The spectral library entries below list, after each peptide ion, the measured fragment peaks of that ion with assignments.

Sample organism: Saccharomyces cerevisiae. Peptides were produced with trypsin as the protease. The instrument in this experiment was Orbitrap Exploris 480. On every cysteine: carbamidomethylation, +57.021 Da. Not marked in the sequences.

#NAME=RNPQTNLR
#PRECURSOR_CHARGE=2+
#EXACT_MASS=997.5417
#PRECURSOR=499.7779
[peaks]
112.087 <18> [imm(R-NH3)]  115.087 <7>  130.097 <4>  136.761 <4>  139.883 <4>  140.082 <8>  157.108 <20> [y1-H2O]  158.092 <10> [y1-NH3]
175.119 <44> [y1]  212.103 <8> [internal NP]  226.132 <21>  254.124 <14> [b2-NH3]  271.151 <17> [b2]  288.202 <6> [y2]  290.154 <7> [b5-H2O^2+]  364.707 <10> [y6^2+]
385.221 <6> [y3-NH3]  404.701 <6>  470.260 <5>  477.768 <15>  482.257 <5>  490.775 <11> [precursor-H2O^2+]  491.265 <100> [precursor-NH3^2+]  496.260 <12> [b4]
587.574 <4>  597.309 <9> [b5]  694.330 <9> [b6-NH3]  711.355 <38> [b6]  719.904 <4>  728.255 <7>  728.405 <66> [y6]  729.398 <9>
796.442 <30> [a7]  824.435 <17> [b7]  825.423 <12> [y7-NH3]  842.446 <50> [y7]  843.468 <5>  939.495 <16>
Posterior probability: 99%

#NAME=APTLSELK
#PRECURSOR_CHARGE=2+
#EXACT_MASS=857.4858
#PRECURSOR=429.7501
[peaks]
102.055 <4> [imm(E)]  120.081 <8>  129.102 <18> [y1-H2O]  130.087 <10> [y1-NH3]  136.076 <4>  141.102 <24> [a2]  143.118 <3>  147.113 <15> [y1]
157.133 <12>  158.093 <3>  167.056 <5>  169.097 <11> [b2]  171.114 <9>  173.092 <3>  173.129 <4>  175.118 <12>
185.128 <12>  187.144 <6>  199.108 <7>  199.179 <3>  201.125 <5>  215.139 <5>  217.082 <3>  242.185 <3> [y2-H2O]
252.135 <3> [b3-H2O]  255.146 <14>  260.197 <18> [y2]  270.144 <3> [b3]  272.172 <4>  286.177 <3> [y5-H2O^2+]  294.181 <3>  330.166 <6> [internal LSE]
336.698 <3> [y6-H2O^2+]  342.019 <3>  359.029 <8>  360.029 <24>  371.228 <3> [y3-H2O]  389.247 <3>  394.231 <41> [y7^2+]  413.201 <4>
472.284 <8>  473.292 <9>  476.271 <19> [y4]  510.253 <3>  526.288 <4>  528.264 <5> [internal PTLSE]  572.360 <9>  589.356 <28> [y5]
594.362 <2>  630.373 <3>  641.363 <3>  672.406 <9>  673.407 <29>  674.408 <38>  690.402 <59> [y6]  690.550 <4>
700.391 <11>  701.428 <3>  726.434 <10>  727.433 <13>  743.440 <8>  744.443 <68>  745.445 <100>  787.452 <13> [y7]
Posterior probability: 99%

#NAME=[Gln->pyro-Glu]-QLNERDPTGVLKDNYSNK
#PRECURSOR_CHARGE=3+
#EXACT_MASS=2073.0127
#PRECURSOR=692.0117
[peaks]
123.080 <7>  129.091 <7>  129.102 <100> [y1-H2O]  130.087 <9> [y1-NH3]  135.080 <7>  136.075 <14> [imm(Y)]  147.112 <20> [y1]  186.087 <16>
193.123 <6>  197.129 <7> [a2]  199.181 <6>  226.118 <11>  230.077 <6> [internal DN]  244.129 <9> [y2-NH3]  261.155 <18> [y2]  299.172 <8>
300.171 <6>  338.179 <8>  348.185 <10> [y3]  395.690 <6>  434.709 <12> [y7^2+]  438.238 <8>  452.226 <7>  460.216 <10> [b8-H2O^2+]
488.727 <8> [b9-H2O^2+]  491.252 <17> [y8^2+]  608.271 <8> [y5-NH3]  624.309 <6> [b5]  625.295 <13> [y5]  668.351 <21> [y12^2+]  686.335 <12> [precursor-NH3^3+]  722.313 <6> [b6-NH3]
725.359 <6> [b13^2+]  725.871 <9> [y13^2+]  739.335 <71> [b6]  740.327 <62> [y6]  782.390 <6> [b14^2+]  782.900 <10>  818.324 <11>  835.897 <6>
836.374 <6> [b7]  849.921 <8>  850.406 <7> [y7-H2O]  851.374 <8> [y7-NH3]  853.385 <6>  868.416 <38> [y7]  937.425 <14> [b8]  947.363 <10>
950.425 <8>  964.948 <11>  965.464 <10>  971.433 <9>  972.459 <10>  981.499 <24> [y8]  994.456 <56> [b9]  1060.448 <12>
1065.521 <27>  1093.525 <50> [b10]  1137.573 <8> [y10]  1173.544 <7>  1178.607 <14> [a11]  1179.631 <10>  1206.620 <30> [b11]  1223.630 <12>
Posterior probability: 99%

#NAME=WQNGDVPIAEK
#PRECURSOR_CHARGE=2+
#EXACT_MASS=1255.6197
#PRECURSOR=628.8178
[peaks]
101.071 <10> [imm(Q)]  130.086 <7> [y1-NH3]  132.081 <7>  144.023 <7>  147.114 <12> [y1]  159.092 <100> [imm(W)]  170.060 <66>  175.120 <15>
183.149 <12>  187.087 <13>  204.114 <31>  215.117 <9>  227.514 <13>  233.657 <7>  240.138 <8>  282.183 <11> [internal PIA]
287.098 <8> [internal NGD]  298.118 <23> [b2-NH3]  315.143 <12> [b2]  347.193 <24> [y3]  380.122 <9>  390.214 <10>  411.220 <14> [internal PIAE]  424.198 <8>
431.711 <13>  440.720 <9>  476.239 <7>  503.297 <11>  557.329 <100> [y5]  565.269 <8>  579.310 <7>  582.687 <8>
618.323 <23>  656.397 <16> [y6]  701.357 <28>  743.436 <10>  765.362 <16>  800.423 <19>  828.442 <17> [y8]  864.429 <15>
871.476 <8>  942.485 <50> [y9]  951.478 <8>  1053.516 <29> [y10-NH3]
Posterior probability: 99%